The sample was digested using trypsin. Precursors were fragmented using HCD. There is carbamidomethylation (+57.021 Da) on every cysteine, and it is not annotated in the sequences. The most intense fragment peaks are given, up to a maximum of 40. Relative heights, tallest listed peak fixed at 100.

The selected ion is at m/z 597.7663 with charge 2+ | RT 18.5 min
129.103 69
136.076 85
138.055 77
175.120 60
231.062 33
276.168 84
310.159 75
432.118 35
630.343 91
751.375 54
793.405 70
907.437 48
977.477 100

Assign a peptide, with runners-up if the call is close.
DDGNYK(bio)TR
Confidence: 90%

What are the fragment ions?
y3 630.343
Imm-Y 136.076
y2 276.168
y4 793.405
y1 175.120
b2 231.062

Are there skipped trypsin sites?
There are none.